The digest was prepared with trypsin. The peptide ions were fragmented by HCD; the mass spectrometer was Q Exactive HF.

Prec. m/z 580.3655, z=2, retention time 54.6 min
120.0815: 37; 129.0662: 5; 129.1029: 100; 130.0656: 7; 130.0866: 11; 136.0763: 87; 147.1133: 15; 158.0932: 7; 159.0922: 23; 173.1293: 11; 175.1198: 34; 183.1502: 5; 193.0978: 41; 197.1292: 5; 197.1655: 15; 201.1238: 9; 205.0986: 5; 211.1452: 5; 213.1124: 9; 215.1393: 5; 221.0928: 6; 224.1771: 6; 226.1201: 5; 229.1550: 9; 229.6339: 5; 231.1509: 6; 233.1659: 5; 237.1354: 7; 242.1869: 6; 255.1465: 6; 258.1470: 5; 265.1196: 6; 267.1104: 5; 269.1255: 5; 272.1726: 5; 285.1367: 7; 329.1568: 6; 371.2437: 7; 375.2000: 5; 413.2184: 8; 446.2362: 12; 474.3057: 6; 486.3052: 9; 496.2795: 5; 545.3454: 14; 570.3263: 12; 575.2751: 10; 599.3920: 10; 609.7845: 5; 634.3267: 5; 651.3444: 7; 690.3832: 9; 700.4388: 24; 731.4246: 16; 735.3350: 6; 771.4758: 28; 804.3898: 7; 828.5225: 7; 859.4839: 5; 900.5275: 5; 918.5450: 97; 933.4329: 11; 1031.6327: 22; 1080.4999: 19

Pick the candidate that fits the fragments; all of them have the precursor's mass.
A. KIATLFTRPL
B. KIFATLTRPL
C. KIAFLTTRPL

Answer B: KIFATLTRPL. b and y ions that find a matching peak: 5 for A, 8 for B and 6 for C.

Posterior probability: 0.99
Peak assignments: 120.0815: Imm-F | 211.1452: y2-H2O | 224.1771: b2-H2O | 229.1550: y2 | 242.1869: b2 | 272.1726: b5-H2O++ | 371.2437: b3-H2O | 486.3052: y4 | 599.3920: y5 | 700.4388: y6 | 771.4758: y7 | 900.5275: y8-H2O | 918.5450: y8 | 1031.6327: y9